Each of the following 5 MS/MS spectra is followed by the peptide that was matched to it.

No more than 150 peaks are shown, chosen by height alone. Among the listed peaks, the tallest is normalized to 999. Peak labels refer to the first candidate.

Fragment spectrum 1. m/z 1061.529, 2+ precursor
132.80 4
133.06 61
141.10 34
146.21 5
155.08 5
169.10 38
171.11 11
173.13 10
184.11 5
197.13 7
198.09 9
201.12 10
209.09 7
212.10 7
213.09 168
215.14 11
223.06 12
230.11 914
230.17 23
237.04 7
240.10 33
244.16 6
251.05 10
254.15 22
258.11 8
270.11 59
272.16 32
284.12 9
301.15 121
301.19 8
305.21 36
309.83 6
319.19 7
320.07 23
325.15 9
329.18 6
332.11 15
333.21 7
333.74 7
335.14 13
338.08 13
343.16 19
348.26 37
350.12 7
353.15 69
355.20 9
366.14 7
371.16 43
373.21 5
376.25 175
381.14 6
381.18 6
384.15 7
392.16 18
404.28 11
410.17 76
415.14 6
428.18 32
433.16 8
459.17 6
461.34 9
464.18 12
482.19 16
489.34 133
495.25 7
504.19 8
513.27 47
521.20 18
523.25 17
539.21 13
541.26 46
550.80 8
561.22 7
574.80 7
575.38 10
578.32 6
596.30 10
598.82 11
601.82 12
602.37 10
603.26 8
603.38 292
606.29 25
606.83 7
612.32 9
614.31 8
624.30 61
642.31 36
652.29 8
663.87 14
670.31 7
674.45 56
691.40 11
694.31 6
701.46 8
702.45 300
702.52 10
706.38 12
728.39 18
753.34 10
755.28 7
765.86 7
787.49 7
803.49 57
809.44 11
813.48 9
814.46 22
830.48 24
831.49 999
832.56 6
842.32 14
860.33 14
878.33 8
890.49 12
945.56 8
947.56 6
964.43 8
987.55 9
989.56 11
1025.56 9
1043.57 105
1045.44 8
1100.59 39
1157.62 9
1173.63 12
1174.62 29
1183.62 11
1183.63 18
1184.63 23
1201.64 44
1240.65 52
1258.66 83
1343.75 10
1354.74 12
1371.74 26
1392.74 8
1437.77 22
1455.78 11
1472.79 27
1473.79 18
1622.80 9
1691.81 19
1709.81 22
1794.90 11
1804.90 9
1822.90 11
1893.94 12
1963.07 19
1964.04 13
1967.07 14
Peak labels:
- y2, 230.11
- y3, 301.15
- b1, 376.25
- b2, 489.34
- b3, 603.38
- b4, 702.45
- b5, 831.49
- b7, 1043.57
- b8, 1100.59
- b9, 1201.64
- b10, 1258.66
- b11, 1371.74
- b12, 1472.79
- y2-18, 212.10
- y2-17, 213.09
- y3-17, 284.12
- b5-18, 813.48
- b5-17, 814.46
- b7-18, 1025.56
- b9-18, 1183.63
- b10-18, 1240.65
- a1, 348.26
- a2, 461.34
- a3, 575.38
- a4, 674.45
- a5, 803.49
- a11, 1343.75
- internal-AP-28, 141.10
- internal-AP, 169.10
- internal-GL, 171.11
- internal-SL-28, 173.13
- internal-LT-18, 197.13
- internal-SL, 201.12
- internal-LT, 215.14
- internal-TC[+45.9877]-28, 223.06
- internal-C[+45.9877]S, 237.04
- internal-TC[+45.9877], 251.05
- internal-TGL-18, 254.15
- internal-PDG, 270.11
- internal-TGL, 272.16
- internal-TC[+45.9877]S-18, 320.07
- internal-NVE-18, 325.15
- internal-GTGL, 329.18
- internal-C[+45.9877]SL-18, 332.11
- internal-TC[+45.9877]S, 338.08
- internal-NVE, 343.16
- internal-C[+45.9877]SL, 350.12
- internal-PDGT, 371.16
- internal-TGLT, 373.21
- internal-PDGTG, 428.18
- internal-PDGTGL, 541.26
- intact tag, 305.21
- b9-18 M+1, 1184.63
- b12 M+1, 1473.79
Candidates: {"[+304.2071]-ALNVEPDGTGLTC[+45.9877]SLAPN": "90%"}

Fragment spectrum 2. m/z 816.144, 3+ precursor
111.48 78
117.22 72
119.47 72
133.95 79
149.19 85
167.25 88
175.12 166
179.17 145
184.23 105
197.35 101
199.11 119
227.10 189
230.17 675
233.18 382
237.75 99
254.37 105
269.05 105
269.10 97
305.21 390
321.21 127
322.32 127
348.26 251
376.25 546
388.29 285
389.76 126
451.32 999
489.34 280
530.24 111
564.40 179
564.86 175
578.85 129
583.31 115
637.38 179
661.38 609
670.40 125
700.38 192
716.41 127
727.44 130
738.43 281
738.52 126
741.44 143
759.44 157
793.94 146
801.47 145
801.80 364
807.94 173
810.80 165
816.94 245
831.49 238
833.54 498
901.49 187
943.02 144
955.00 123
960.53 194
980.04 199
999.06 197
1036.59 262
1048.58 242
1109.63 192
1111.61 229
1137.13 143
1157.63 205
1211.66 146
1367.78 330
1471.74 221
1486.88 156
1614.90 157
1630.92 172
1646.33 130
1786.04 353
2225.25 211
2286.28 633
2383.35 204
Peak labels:
- y1, 451.32
- y2, 564.40
- y5, 833.54
- y9^2, 637.38
- y11, 1486.88
- y14, 1786.04
- b1, 376.25
- b2, 489.34
- b4, 661.38
- b6, 831.49
- b7, 960.53
- b11^2, 700.38
- a1, 348.26
- intact tag, 305.21
Candidates: {"[TMTpro]-AIGDVAEGRPELTPTAIK[TMTpro]": "99%"}
Bond coverage: 10 of 17
Peptide ends: one end was not made by the enzyme
Order taken from the database: G3-D4, V5-A6, G8-R9, P10-E11, L12-T13, P14-A16

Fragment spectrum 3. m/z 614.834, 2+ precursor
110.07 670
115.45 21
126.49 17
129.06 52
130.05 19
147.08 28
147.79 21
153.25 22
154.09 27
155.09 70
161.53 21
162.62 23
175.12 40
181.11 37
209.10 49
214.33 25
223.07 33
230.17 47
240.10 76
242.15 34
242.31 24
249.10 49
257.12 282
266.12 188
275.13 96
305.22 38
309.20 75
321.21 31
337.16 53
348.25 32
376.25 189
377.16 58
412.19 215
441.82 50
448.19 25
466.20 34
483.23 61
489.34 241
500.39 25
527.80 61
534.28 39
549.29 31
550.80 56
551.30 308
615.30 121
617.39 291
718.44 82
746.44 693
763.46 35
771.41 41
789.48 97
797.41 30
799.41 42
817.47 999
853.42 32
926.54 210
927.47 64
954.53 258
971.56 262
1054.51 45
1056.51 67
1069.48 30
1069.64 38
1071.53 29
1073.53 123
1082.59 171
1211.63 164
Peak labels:
- y1, 147.08
- y2, 275.13
- y3, 412.19
- y4, 483.23
- y7, 853.42
- b1, 376.25
- b2, 489.34
- b3, 617.39
- b4, 746.44
- b5, 817.47
- b6, 954.53
- b7, 1082.59
- y2-18, 257.12
- y4-17, 466.20
- a1, 348.25
- a4, 718.44
- a5, 789.48
- a6, 926.54
- internal-AH-28, 181.11
- internal-AH, 209.10
- internal-LQ, 242.15
- internal-HQ, 266.12
- internal-AHQ, 337.16
- imm H, 110.07
- intact tag, 305.22
Candidates: {"[TMTpro]-ALQEAHQQ": "99%"}
Bond coverage: 7 of 7
Peptide ends: one end was not made by the enzyme
Order taken from the database: none

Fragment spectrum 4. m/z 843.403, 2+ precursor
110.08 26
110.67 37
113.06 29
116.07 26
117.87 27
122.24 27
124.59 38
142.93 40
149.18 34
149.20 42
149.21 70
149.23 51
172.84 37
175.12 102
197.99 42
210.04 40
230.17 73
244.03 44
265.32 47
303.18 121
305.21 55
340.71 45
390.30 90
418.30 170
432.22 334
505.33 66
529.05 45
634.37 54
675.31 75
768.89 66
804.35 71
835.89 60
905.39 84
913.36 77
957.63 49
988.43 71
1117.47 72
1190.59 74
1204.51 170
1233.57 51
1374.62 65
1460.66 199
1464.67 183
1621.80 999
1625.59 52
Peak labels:
- y1, 175.12
- y2, 303.18
- y3, 432.22
- y5, 675.31
- y6, 804.35
- y7, 905.39
- b1, 418.30
- b2, 505.33
- b3, 634.37
- y8-64, 988.43
- y10-64, 1204.51
- b8-64, 1190.59
- a1, 390.30
- intact tag, 305.21
Candidates: {"[TMTpro]-LSEM[Oxidation]TEQDQ[Deamidated]QR": "95%"}
Bond coverage: 9 of 10
Order taken from the database: Q7-D8

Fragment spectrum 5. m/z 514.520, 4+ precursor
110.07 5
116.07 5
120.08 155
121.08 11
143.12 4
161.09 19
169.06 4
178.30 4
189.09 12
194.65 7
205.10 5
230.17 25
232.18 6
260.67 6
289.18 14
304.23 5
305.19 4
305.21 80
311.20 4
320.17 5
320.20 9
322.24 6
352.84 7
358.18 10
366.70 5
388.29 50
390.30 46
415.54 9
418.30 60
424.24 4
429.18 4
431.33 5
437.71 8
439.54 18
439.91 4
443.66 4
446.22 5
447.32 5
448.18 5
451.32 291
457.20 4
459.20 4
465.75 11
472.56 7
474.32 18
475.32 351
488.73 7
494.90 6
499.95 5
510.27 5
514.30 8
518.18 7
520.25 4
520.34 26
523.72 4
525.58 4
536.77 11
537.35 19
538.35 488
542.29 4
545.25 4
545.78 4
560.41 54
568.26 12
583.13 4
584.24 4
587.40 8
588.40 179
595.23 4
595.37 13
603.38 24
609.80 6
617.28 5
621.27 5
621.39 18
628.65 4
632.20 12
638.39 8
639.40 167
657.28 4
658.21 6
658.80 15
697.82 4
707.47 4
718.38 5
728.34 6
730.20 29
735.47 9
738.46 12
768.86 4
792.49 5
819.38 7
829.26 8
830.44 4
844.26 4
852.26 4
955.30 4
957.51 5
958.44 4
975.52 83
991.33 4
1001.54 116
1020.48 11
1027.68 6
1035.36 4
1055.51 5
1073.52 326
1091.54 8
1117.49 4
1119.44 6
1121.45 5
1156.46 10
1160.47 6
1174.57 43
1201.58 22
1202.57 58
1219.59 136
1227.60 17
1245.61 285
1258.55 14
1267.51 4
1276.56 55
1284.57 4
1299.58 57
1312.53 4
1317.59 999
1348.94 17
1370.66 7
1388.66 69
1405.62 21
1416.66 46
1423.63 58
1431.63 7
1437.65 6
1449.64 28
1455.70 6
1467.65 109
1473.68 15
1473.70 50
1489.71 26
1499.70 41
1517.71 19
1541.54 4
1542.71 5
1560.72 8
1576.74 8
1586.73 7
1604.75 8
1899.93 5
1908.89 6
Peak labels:
- y1, 451.32
- y2, 538.35
- y3, 639.40
- y3^2, 320.20
- y4, 738.46
- y7^2, 568.26
- y10, 1467.65
- y12^2, 819.38
- b1, 418.30
- b2, 475.32
- b3, 588.40
- b4, 735.47
- b5, 792.49
- b7, 1073.52
- b8, 1202.57
- b9, 1317.59
- b10, 1416.66
- b11, 1517.71
- b12, 1604.75
- y2-18, 520.34
- y2-18^2, 260.67
- y3-18, 621.39
- y3-18^2, 311.20
- y7-18, 1117.49
- y10-18, 1449.64
- b7-18, 1055.51
- b9-18, 1299.58
- b11-18, 1499.70
- b12-18, 1586.73
- a1, 390.30
- a2, 447.32
- a3, 560.41
- a4, 707.47
- a8, 1174.57
- a10, 1388.66
- a11, 1489.71
- a12, 1576.74
- internal-TS-28, 161.09
- internal-TS, 189.09
- internal-FG, 205.10
- imm F, 120.08
- intact tag, 305.21
- imm F M+1, 121.08
Candidates: {"[TMTpro]-IGIFGQDEDVTSK[TMTpro] with a calcium ion in place of two protons (+37.947 Da) (unlocalised)": "90%"}

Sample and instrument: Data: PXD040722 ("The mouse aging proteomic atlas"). Sample species: Mus musculus. The digesting enzyme was trypsin. Tandem mass spectra were obtained on Orbitrap Fusion Lumos.